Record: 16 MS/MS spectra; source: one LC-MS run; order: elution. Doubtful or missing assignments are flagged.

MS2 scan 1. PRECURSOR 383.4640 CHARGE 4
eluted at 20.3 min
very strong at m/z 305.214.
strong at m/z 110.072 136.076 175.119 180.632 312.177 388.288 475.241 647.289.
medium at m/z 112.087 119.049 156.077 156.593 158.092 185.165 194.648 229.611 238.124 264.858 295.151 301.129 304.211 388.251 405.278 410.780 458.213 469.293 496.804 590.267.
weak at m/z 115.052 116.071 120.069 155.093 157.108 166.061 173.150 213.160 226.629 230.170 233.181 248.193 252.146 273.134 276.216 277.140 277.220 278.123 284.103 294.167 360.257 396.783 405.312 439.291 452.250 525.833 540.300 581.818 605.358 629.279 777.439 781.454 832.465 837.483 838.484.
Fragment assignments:
m/z 175.119: y1
m/z 312.177: y2
m/z 156.593: y2²⁺
m/z 475.241: y3
m/z 238.124: y3²⁺
m/z 590.267: y4
m/z 647.289: y5
m/z 540.300: y6²⁺
m/z 452.250: b1
m/z 157.108: y1-H2O
m/z 158.092: y1-NH3
m/z 294.167: y2-H2O
m/z 295.151: y2-NH3
m/z 458.213: y3-NH3
m/z 229.611: y3-NH3²⁺
m/z 629.279: y5-H2O
m/z 273.134: internal YH-CO
m/z 301.129: internal YH
m/z 605.358: internal K(tmtpro)GD
m/z 110.072: imm. H
m/z 112.087: imm. R-NH3
m/z 136.076: imm. Y
m/z 305.214: tag ion
Assignment: (tmtpro)-M(ox)K(tmtpro)GDYHR, probability 99%

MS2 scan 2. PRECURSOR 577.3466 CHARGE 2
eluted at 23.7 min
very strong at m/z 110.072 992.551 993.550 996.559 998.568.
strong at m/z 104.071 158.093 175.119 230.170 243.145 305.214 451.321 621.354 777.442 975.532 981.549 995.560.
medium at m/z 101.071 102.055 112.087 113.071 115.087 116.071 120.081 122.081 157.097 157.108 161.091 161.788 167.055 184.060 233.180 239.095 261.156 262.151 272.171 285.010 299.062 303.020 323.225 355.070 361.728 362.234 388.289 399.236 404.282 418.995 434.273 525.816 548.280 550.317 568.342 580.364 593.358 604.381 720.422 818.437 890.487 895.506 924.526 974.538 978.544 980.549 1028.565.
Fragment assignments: none made
Assignment: unassigned

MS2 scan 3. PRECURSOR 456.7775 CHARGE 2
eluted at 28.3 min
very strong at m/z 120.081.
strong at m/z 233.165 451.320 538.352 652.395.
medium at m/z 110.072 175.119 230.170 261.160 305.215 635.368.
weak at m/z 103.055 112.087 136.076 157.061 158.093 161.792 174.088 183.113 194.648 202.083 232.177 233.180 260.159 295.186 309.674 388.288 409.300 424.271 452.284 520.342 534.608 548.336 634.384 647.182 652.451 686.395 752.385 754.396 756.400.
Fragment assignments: none made
Assignment: not identified

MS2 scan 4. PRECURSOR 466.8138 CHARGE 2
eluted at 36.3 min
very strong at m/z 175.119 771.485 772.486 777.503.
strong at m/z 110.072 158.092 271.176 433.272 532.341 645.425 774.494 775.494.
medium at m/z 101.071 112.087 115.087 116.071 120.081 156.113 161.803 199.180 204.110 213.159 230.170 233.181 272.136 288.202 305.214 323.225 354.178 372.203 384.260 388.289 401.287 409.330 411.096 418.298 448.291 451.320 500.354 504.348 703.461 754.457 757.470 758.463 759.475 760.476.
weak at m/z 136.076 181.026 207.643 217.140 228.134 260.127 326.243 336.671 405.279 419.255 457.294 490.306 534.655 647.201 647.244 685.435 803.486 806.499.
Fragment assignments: none made
Assignment: no peptide assigned

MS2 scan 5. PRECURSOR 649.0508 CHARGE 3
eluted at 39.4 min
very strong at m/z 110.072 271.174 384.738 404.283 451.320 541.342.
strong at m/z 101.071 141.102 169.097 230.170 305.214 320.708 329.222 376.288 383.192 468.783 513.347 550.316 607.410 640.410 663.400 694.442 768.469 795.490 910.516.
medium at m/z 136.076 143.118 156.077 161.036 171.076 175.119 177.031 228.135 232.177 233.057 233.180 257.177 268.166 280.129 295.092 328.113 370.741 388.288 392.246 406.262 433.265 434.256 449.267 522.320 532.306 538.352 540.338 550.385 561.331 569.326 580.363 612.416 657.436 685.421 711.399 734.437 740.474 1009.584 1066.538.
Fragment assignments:
m/z 451.320: y1
m/z 550.385: y2
m/z 607.410: y3
m/z 694.442: y4
m/z 795.490: y5
m/z 910.516: y6
m/z 1009.584: y7
m/z 404.283: b1
m/z 541.342: b2
m/z 271.174: b2²⁺
m/z 640.410: b3
m/z 320.708: b3²⁺
m/z 768.469: b4
m/z 384.738: b4²⁺
m/z 433.265: b5²⁺
m/z 468.783: b6²⁺
m/z 532.306: y8-NH3²⁺
m/z 376.288: a1
m/z 513.347: a2
m/z 612.416: a3
m/z 740.474: a4
m/z 141.102: internal PA-CO
m/z 169.097: internal PA
m/z 228.135: internal VQ
m/z 268.166: internal PAV
m/z 383.192: internal PAVD
m/z 101.071: imm. Q
m/z 110.072: imm. H
m/z 305.214: tag ion
Assignment: (tmtpro)-VHVQPAVDTSGVK(tmtpro), probability 99%

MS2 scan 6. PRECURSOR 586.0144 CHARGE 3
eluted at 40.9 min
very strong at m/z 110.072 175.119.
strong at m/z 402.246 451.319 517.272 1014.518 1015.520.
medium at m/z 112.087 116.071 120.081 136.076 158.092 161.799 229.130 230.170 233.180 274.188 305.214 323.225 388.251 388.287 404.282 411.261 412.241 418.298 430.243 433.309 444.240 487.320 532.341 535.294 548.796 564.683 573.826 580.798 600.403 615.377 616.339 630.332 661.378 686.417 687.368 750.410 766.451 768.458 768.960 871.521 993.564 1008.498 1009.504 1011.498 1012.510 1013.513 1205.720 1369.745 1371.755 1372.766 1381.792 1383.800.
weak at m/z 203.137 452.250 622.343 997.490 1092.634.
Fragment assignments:
m/z 175.119: y1
m/z 411.261: y4²⁺
m/z 993.564: y6
m/z 1092.634: y7
m/z 1205.720: y8
m/z 452.250: b1
m/z 158.092: y1-NH3
m/z 487.320: b2-CH4SO
m/z 600.403: b3-CH4SO
m/z 871.521: b6-CH4SO
m/z 564.683: parent-CH4SO³⁺
m/z 112.087: imm. R-NH3
m/z 305.214: tag ion
Assignment: (tmtpro)-M(ox)VLVGDVK(tmtpro)DR, probability 85%

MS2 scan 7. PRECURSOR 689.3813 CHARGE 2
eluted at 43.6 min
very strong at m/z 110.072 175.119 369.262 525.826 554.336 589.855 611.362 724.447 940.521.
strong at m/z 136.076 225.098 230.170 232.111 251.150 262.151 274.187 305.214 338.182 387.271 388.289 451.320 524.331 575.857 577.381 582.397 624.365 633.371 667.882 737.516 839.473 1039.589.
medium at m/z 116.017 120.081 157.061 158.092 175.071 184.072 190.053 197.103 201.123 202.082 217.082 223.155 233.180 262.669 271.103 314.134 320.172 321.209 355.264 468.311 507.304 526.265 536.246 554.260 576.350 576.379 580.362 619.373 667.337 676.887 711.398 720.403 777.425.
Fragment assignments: none made
Assignment: unidentified
A peptide near this m/z would explain some peaks: (tmtpro)-K(tmtpro)PTDGASSSNC(cam)VTDISHLVR (4+), giving y1 175.119, y2 274.187, y3 387.271, y4 524.331, y5 611.362, y6 724.447, y7 839.473, y8 940.521, y9 1039.589

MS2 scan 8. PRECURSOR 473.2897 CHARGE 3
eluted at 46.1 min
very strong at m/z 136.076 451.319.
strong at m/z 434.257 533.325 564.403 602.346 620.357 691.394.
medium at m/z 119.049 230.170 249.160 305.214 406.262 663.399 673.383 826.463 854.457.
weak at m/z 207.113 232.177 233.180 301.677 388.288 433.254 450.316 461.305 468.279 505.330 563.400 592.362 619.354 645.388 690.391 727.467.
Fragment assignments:
m/z 451.319: y1
m/z 564.403: y2
m/z 727.467: y3
m/z 434.257: b1
m/z 533.325: b2
m/z 620.357: b3
m/z 691.394: b4
m/z 854.457: b5
m/z 602.346: b3-H2O
m/z 673.383: b4-H2O
m/z 406.262: a1
m/z 505.330: a2
m/z 592.362: a3
m/z 663.399: a4
m/z 826.463: a5
m/z 136.076: imm. Y
m/z 305.214: tag ion
Assignment: (tmtpro)-EVSAYIK(tmtpro), probability 99%

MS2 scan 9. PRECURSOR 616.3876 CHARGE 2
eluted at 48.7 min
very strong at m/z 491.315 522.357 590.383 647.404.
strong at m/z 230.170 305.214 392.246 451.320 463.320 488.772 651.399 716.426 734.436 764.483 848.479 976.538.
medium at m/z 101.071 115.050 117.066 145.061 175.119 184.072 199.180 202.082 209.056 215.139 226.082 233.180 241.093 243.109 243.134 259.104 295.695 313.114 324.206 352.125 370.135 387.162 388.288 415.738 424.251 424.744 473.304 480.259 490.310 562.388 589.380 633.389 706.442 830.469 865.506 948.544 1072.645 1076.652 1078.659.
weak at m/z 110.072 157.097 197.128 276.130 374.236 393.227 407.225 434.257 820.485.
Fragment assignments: none made
Assignment: no confident match

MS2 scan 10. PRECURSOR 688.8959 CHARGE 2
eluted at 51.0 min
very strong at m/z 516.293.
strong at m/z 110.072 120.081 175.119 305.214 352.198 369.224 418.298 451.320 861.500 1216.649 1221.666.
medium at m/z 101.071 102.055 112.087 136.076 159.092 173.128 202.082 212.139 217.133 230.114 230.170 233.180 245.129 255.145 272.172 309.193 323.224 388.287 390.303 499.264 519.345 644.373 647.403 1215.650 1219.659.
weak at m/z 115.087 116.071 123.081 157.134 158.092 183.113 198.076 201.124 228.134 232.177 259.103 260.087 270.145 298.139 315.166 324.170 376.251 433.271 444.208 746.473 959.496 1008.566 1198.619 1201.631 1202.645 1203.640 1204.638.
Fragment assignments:
m/z 175.119: y1
m/z 272.172: y2
m/z 369.224: y3
m/z 516.293: y4
m/z 959.496: y8
m/z 418.298: b1
m/z 519.345: b2
m/z 647.403: b3
m/z 746.473: b4
m/z 861.500: b5
m/z 1008.566: b6
m/z 158.092: y1-NH3
m/z 255.145: y2-NH3
m/z 352.198: y3-NH3
m/z 499.264: y4-NH3
m/z 390.303: a1
m/z 217.133: internal FP-CO
m/z 228.134: internal QV
m/z 230.114: internal TQ
m/z 245.129: internal FP
m/z 444.208: internal TQVD
m/z 101.071: imm. Q
m/z 112.087: imm. R-NH3
m/z 120.081: imm. F
m/z 305.214: tag ion
Assignment: (tmtpro)-ITQVDFPPR, probability 99%

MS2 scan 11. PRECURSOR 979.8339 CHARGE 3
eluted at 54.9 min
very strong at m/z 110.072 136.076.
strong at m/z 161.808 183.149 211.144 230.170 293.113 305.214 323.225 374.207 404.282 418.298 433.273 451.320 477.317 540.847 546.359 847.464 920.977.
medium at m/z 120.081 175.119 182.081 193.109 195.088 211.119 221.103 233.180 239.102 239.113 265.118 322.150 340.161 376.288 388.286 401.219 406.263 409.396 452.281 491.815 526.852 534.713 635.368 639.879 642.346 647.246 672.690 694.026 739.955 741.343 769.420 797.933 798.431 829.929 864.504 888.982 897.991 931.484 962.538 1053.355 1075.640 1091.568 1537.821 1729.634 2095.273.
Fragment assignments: none made
Assignment: no peptide assigned

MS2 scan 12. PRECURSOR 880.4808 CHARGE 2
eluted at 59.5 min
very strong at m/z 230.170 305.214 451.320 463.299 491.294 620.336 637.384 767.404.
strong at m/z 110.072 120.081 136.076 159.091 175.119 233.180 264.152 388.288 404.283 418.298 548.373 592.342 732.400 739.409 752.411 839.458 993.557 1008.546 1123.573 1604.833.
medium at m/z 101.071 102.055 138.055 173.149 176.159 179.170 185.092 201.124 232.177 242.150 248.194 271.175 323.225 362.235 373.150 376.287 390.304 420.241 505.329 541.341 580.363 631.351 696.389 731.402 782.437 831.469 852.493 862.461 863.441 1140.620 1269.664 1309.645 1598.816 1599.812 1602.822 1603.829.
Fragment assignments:
m/z 451.320: y1
m/z 580.363: y2
m/z 637.384: y3
m/z 752.411: y4
m/z 993.557: y6
m/z 1140.620: y7
m/z 1269.664: y8
m/z 491.294: b1
m/z 620.336: b2
m/z 767.404: b3
m/z 1008.546: b5
m/z 1123.573: b6
m/z 1309.645: b8
m/z 862.461: y5-H2O
m/z 863.441: y5-NH3
m/z 463.299: a1
m/z 592.342: a2
m/z 739.409: a3
m/z 242.150: internal LQ
m/z 101.071: imm. Q
m/z 102.055: imm. E
m/z 120.081: imm. F
m/z 159.091: imm. W
m/z 305.214: tag ion
Assignment: (tmtpro)-WEFLQDGEK(tmtpro), probability 99%

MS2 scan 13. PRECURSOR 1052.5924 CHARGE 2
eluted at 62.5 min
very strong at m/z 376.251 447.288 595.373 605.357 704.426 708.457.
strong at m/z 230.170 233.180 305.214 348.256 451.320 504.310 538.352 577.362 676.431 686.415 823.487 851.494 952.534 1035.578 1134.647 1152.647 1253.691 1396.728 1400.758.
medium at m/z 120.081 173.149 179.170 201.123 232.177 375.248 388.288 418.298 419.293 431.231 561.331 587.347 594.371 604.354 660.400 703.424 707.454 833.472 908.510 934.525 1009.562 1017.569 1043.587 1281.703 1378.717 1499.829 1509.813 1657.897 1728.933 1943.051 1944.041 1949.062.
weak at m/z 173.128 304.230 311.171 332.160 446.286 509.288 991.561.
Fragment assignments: none made
Assignment: none found

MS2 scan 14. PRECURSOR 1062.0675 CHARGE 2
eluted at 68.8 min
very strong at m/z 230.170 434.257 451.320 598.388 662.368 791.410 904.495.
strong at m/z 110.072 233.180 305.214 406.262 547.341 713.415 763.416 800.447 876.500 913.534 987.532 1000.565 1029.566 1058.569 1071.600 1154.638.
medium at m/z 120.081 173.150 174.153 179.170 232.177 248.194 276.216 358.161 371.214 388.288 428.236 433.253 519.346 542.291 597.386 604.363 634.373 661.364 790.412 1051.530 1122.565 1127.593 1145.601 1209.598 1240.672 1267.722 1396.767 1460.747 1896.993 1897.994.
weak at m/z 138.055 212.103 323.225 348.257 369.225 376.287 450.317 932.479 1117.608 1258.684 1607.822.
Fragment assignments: none made
Assignment: not identified

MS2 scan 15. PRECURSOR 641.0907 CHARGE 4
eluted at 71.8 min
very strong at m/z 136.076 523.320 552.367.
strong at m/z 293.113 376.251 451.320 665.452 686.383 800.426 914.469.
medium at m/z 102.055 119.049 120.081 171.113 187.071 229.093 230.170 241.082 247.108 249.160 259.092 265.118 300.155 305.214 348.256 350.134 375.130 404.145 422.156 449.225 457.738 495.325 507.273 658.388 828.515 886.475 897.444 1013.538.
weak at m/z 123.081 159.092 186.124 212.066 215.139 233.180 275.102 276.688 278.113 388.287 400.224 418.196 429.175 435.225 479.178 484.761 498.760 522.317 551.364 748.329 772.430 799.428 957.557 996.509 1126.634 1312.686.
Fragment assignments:
m/z 451.320: y1
m/z 552.367: y2
m/z 276.688: y2²⁺
m/z 665.452: y3
m/z 828.515: y4
m/z 957.557: y5
m/z 376.251: b1
m/z 523.320: b2
m/z 686.383: b3
m/z 800.426: b4
m/z 914.469: b5
m/z 1013.538: b6
m/z 1312.686: b9
m/z 897.444: b5-NH3
m/z 996.509: b6-NH3
m/z 348.256: a1
m/z 495.325: a2
m/z 658.388: a3
m/z 772.430: a4
m/z 886.475: a5
m/z 171.113: internal LG
m/z 187.071: internal GE
m/z 215.139: internal IT
m/z 229.093: internal NN
m/z 241.082: internal EE-H2O
m/z 259.092: internal EE
m/z 265.118: internal EY-CO
m/z 275.102: internal EY-H2O
m/z 278.113: internal YN
m/z 293.113: internal EY
m/z 300.155: internal LGE
m/z 350.134: internal GEY
m/z 404.145: internal EYE-H2O
m/z 422.156: internal EYE
m/z 479.178: internal GEYE
m/z 102.055: imm. E
m/z 120.081: imm. F
m/z 136.076: imm. Y
m/z 305.214: tag ion
Assignment: (tmtpro)-AFYNNVLGEYEEYITK(tmtpro), probability 99%

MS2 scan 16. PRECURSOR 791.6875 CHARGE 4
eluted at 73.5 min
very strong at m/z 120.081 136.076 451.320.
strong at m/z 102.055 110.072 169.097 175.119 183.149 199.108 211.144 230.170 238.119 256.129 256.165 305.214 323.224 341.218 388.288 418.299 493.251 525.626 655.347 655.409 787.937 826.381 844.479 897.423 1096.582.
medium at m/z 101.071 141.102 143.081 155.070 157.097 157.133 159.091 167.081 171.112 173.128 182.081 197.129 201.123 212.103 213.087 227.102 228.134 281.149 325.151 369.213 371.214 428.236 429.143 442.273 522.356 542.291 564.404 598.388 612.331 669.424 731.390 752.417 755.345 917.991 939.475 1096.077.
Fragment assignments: none made
Assignment: unassigned

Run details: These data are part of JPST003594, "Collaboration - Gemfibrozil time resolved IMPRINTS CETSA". Source species: Homo sapiens. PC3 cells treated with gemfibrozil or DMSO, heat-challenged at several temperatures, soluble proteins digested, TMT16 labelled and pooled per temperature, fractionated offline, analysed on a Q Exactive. Experimental condition: strain: PC3; fraction: 12. Cleavage enzyme: trypsin. Instrument used: Q Exactive. Fragmentation used: HCD.